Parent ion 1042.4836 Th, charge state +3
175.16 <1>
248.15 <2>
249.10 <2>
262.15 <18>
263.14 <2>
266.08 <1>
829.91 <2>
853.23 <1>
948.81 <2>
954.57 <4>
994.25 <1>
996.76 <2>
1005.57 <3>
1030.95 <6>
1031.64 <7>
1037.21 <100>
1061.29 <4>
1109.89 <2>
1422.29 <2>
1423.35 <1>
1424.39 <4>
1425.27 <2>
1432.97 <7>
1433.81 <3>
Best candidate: QHPEEASERGYFQRFEEPAPLSYDSR [strong, 90%]
Modified residues: none
Elemental formula: C137H197N39O46
Mass error: +0.5 ppm
Matched intensity: 28%
Cleavages seen: 6 of 25
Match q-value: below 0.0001
Species: Mus musculus
Observed mass: 3124.429 Da
Ion assignments:
175.16 → y1
249.10 → b2-17
262.15 → y2
266.08 → b2
954.57 → y24(3+)
996.76 → b16(2+)
1005.57 → y9
1031.64 → y17(2+)
1061.29 → b17(2+)
1432.97 → b24(2+)

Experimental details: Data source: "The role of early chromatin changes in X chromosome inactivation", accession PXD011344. Organism: Mus musculus. The proteins were cleaved with trypsin. Measured on Orbitrap Fusion (HCD). MS2 resolution: low (0.5 m/z tolerance).